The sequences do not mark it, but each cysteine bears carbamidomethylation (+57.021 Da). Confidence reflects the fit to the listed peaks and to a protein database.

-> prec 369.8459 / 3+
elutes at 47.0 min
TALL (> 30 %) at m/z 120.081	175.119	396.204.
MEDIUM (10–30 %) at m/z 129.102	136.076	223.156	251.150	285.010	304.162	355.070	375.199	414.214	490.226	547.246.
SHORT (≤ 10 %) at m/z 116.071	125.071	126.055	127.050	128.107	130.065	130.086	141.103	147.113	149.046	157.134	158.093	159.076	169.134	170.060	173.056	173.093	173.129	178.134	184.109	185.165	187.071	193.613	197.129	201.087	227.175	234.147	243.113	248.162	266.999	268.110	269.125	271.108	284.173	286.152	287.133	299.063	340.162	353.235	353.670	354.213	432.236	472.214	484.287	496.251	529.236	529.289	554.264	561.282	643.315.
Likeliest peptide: HIYFGDAER
Reliability: high
Could also be: n/a
Mods: none
Formula: C50H70N14O15
Theoretical neutral mass: 1106.5145 Da
Precursor mass error: +1.2 ppm
Explained intensity: 66%
Backbone bonds with an ion: 7 of 8
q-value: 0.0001
Neutral mass: 1106.516 Da
Order not fixed by the main ion series: H1-I2
Ion assignments: 120.081 is immonium F; 396.204 is b3-18; 175.119 is y1; 375.199 is y3; 414.214 is b3; 136.076 is immonium Y; 251.150 is b2; 223.156 is a2; 547.246 is y5; 490.226 is y4; 304.162 is y2; 158.093 is y1-17; 159.076 is int. DA-28; 472.214 is y4-18; 529.236 is y5-18; 187.071 is int. DA; 561.282 is b4; 173.056 is int. GD; 201.087 is int. AE; 286.152 is y2-18; 287.133 is y2-17; 173.093 is int. AE-28; 554.264 is p^2

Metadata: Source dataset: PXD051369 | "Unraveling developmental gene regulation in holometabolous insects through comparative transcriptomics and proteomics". Species of origin: Bombyx mori. Sample details: material: whole animal; time: egg, freshly laid (white); stage: egg. The digest was prepared with trypsin. MS instrument: Orbitrap Exploris 480 | fragmentation: HCD.